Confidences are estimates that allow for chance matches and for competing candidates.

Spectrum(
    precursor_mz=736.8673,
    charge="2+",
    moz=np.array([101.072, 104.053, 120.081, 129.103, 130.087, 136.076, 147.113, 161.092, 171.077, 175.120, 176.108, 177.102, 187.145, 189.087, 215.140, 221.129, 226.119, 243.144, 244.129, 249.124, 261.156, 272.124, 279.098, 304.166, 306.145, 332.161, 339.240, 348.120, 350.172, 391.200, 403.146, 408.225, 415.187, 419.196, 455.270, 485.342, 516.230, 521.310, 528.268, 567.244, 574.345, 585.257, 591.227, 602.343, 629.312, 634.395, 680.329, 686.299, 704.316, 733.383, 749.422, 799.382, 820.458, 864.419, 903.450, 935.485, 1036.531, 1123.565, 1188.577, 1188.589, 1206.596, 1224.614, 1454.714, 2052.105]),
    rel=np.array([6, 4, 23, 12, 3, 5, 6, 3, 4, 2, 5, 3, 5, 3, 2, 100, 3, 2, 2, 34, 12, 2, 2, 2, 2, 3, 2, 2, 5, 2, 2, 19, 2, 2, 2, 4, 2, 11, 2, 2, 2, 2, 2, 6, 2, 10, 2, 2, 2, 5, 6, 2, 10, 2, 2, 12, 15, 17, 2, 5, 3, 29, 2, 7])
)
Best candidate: TFTSTDADLLFNK
Conf.: 0.99
Modifications: none; Monoisotopic mass: 1471.7195 Da; From protein: P25-alpha (Tb04.2H8.1370, D6XFL0); Measured neutral mass: 1471.720 Da; Residues whose order the peaks leave open: T1-F2
Fragment ions:
120.081  imm. F
129.103  y1-H2O
130.087  y1-NH3
147.113  y1
161.092  internal TS-CO
171.077  internal TS-H2O
189.087  internal TS
221.129  a2
243.144  y2-H2O
244.129  y2-NH3
249.124  b2
261.156  y2
332.161  b3-H2O
350.172  b3
391.200  y3-NH3
403.146  internal TDAD
408.225  y3
415.187  internal DADL
419.196  b4-H2O
521.310  y4
634.395  y5
749.422  y6
820.458  y7
935.485  y8
1036.531  y9
1123.565  y10
1206.596  y11-H2O
1224.614  y11

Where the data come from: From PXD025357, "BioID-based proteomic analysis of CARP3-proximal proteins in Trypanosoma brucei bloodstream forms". Sample from Trypanosoma brucei. Sample details: material: cells; time: bloodstream form. Digest: trypsin. Instrument: Q Exactive. The peak lists were processed by MaxQuant, which moves fragments of known charge to their 1+ m/z.